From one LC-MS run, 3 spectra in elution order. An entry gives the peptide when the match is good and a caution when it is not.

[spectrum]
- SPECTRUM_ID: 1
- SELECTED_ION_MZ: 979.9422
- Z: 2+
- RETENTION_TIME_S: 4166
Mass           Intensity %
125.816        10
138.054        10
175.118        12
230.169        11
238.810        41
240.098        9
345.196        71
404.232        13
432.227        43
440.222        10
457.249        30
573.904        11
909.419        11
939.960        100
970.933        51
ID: [+229.1629]-DSPY[+79.9663]AEINNSTPANR picked at isotope +1
Assignment confidence: 50%
Alternatives: [+229.1629]-DSPYAEINNST[+79.9663]PANR picked at isotope +1 (20%); [+229.1629]-DSPYAEINNS[+79.9663]TPANR picked at isotope +1 (10%); another sequence or form (20%)
The peaks do not settle the modification site.
Fragment matches (first sequence):
| m/z | ion |
|---|---|
| 175.118 | y1 |
| 230.169 | intact tag |
| 345.196 | b1 |
| 404.232 | a2 |
| 432.227 | b2 |
| 440.222 | y4-NH3 |
| 457.249 | y4 |
| 970.933 | parent-NH3++ |

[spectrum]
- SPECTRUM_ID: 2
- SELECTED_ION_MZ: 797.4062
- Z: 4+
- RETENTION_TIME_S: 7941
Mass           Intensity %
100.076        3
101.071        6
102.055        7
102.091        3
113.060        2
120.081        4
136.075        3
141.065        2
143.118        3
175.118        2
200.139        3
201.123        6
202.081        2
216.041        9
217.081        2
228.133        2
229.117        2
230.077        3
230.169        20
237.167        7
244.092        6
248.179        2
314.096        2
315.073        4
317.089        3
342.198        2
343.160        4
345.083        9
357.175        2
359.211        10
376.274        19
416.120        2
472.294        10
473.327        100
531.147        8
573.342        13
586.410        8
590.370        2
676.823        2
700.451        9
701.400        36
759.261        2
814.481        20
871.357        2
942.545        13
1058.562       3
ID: [+229.1629]-EITQIQDTNDINDITY[+79.9663]ADLNLPK[+229.1629] picked at isotope +1
Assignment confidence: 60%
Alternatives: [+229.1629]-EITQIQDT[+79.9663]NDINDITYADLNLPK[+229.1629] picked at isotope +1 (15%); [+229.1629]-EITQIQDTNDINDIT[+79.9663]YADLNLPK[+229.1629] picked at isotope +1 (15%)
The peaks do not settle the modification site.
Fragment matches (first sequence):
| m/z | ion |
|---|---|
| 101.071 | immonium Q |
| 102.055 | immonium E |
| 136.075 | immonium Y |
| 200.139 | int. IN-CO |
| 201.123 | int. DI-CO |
| 202.081 | int. ND-CO |
| 216.041 | immonium Y(ph) |
| 217.081 | int. DT |
| 228.133 | int. IN |
| 229.117 | int. DI |
| 230.077 | int. ND |
| 230.169 | intact tag |
| 237.167 | y2++ |
| 244.092 | int. QD |
| 315.073 | int. Y[+79.9663]A |
| 317.089 | int. TY[+79.9663]-CO |
| 343.160 | int. NDI |
| 345.083 | int. TY[+79.9663] |
| 357.175 | int. IQD |
| 359.211 | b1 |
| 376.274 | y1 |
| 416.120 | int. TY[+79.9663]A |
| 472.294 | b2 |
| 473.327 | y2 |
| 531.147 | int. TY[+79.9663]AD |
| 573.342 | b3 |
| 586.410 | y3 |
| 700.451 | y4 |
| 701.400 | b4 |
| 814.481 | b5 |
| 942.545 | b6 |

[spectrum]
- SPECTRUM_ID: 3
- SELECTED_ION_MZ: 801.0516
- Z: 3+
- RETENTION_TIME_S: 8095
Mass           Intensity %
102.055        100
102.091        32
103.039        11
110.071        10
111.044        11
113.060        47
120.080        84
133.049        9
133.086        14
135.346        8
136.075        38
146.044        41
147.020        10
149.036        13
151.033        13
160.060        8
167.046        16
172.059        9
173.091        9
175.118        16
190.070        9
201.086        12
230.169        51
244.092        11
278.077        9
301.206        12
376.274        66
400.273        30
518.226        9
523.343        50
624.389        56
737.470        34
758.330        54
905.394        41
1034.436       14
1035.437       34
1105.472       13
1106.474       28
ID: [+229.1629]-AVY[+79.9663]DFEAAEDNELTFK[+229.1629] picked at isotope +1
Assignment confidence: 98%
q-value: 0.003
Fragment matches:
| m/z | ion |
|---|---|
| 102.055 | immonium E |
| 120.080 | immonium F |
| 136.075 | immonium Y |
| 173.091 | int. EA-CO |
| 201.086 | int. EA |
| 230.169 | intact tag |
| 244.092 | int. NE |
| 301.206 | b1 |
| 376.274 | y1 |
| 400.273 | b2 |
| 523.343 | y2 |
| 624.389 | y3 |
| 737.470 | y4 |
| 758.330 | b4 |
| 905.394 | b5 |
| 1034.436 | b6 |
| 1035.437 | b6 13C |
| 1105.472 | b7 |
| 1106.474 | b7 13C |

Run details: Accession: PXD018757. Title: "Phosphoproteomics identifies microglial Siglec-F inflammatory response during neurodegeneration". The sample under study is from Mus musculus. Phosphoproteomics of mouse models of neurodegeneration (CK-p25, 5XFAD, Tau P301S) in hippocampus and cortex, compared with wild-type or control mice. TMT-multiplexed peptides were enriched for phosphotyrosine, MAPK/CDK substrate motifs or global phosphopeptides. Sample conditions: method: TMT labelled, phosphopeptide enrichment, LC-MS/MS; extract: phosphotyrosine enrichment. The digestion used trypsin. MS2 fragmentation method: HCD.